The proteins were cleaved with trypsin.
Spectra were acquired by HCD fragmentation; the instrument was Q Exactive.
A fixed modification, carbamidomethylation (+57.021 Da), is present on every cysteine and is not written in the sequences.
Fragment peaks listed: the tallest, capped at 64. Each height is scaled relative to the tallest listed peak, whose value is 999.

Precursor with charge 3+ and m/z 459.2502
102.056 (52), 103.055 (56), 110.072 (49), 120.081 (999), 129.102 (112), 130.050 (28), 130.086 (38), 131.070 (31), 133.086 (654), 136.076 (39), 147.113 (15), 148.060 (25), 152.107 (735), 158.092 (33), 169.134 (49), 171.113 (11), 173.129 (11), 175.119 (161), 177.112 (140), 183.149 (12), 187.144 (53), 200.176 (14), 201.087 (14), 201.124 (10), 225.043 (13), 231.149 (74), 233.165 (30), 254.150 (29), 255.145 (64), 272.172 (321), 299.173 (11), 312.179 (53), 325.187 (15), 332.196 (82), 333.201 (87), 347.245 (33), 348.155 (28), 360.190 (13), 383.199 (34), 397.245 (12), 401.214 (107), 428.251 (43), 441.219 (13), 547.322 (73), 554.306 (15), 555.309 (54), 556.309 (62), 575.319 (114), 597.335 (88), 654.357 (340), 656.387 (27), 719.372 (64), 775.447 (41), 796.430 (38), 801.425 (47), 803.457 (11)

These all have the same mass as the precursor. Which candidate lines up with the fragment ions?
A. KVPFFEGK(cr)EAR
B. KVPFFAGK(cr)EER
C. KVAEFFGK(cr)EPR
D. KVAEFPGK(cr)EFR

C - KVAEFFGK(cr)EPR. b and y ions with a match: 1 for A, 1 for B, 9 for C and 5 for D.

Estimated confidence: 0.99
Matched peaks:
175.119: y1 +R
272.172: y2 +P
401.214: y3 +E
597.335: y4 +K(cr)
299.173: y4^2
654.357: y5 +G
801.425: y6 +F
428.251: b4
575.319: b5 +F
158.092: y1-NH3
255.145: y2-NH3
200.176: a2
547.322: a5
171.113: VA internal
201.087: AE internal
254.150: GK(cr) internal
348.155: AEF internal
102.056: imm. E
120.081: imm. F